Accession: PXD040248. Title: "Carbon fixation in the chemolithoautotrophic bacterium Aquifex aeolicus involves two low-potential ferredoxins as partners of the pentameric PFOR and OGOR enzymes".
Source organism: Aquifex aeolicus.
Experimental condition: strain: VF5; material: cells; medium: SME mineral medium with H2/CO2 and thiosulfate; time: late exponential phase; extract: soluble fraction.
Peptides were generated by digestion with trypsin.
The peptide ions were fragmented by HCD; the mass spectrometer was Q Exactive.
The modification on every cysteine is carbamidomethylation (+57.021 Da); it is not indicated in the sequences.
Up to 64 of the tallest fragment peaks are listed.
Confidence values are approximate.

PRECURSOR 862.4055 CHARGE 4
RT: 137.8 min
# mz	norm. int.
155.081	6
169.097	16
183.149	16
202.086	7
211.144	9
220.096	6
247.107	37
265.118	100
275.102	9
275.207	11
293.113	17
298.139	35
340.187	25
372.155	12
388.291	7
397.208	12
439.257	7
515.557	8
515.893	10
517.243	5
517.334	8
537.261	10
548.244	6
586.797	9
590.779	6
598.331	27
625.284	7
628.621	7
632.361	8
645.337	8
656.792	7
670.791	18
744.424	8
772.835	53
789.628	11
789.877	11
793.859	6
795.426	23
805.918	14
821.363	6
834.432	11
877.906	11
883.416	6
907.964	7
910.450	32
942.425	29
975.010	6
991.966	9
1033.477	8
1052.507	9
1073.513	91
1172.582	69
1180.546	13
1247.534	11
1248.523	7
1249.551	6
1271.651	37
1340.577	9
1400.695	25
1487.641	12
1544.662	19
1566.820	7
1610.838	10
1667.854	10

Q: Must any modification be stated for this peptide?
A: The answer is no.

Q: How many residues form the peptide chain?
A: Peptide length = 28 residues.

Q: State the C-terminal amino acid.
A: Residue: lysine (K).

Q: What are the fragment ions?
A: 265.118 = a2+, 1073.513 = y8+, 1172.582 = y9+, 1271.651 = y10+, 298.139 = int. PAE, 910.450 = y7+, 1400.695 = y11+, 340.187 = int. EPI, 795.426 = y6+, 293.113 = b2+, 183.149 = int. PI-CO, 169.097 = int. PA, 805.918 = y13++, 397.208 = int. GPLE, 372.155 = b3-H2O+, 834.432 = y14++, 275.207 = y2+, 537.261 = y8++, 1667.854 = y14+, 1610.838 = y13+, 275.102 = b2-H2O+, 211.144 = int. PI, 1052.507 = y17-H2O++, 586.797 = y9++, 645.337 = int. PAEPIH, 517.334 = y4+, 632.361 = y5+, 907.964 = y15++, 388.291 = y3+, 439.257 = int. PLEV, 155.081 = int. GP

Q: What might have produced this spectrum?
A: {"EYPAEPIHVCEFCFGPLEVVYDYDEIKK": 0.99}